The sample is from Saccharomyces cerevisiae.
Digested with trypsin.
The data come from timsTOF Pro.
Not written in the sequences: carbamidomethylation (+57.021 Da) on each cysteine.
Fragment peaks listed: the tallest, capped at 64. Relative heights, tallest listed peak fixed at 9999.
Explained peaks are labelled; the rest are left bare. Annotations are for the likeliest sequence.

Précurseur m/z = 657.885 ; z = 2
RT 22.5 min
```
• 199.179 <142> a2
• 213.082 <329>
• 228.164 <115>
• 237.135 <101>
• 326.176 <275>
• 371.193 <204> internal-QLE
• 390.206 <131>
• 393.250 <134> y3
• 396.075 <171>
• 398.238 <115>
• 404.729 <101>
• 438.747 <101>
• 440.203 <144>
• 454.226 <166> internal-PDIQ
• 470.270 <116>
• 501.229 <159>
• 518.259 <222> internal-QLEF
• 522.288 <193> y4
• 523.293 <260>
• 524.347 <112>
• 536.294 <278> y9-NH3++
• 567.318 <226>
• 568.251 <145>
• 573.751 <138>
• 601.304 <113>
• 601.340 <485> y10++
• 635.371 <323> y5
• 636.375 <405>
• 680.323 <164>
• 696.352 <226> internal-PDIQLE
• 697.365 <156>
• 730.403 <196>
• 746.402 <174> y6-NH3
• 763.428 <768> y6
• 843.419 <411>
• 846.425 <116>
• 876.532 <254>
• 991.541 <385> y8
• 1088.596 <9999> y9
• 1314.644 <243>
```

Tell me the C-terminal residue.
Residue: lysine (K).

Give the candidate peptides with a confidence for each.
ILPDIQLEFVK [almost certain, 99%]

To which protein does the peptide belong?
Transcription initiation factor TFIID subunit 7 (TAF7, Q05021), residues 120 to 130.

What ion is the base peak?
Peak at m/z 1088.596, assigned y9: the last 9 residues (PDIQLEFVK), charge 1+.

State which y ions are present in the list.
y3, y4, y5, y6, y8, y9 and y10.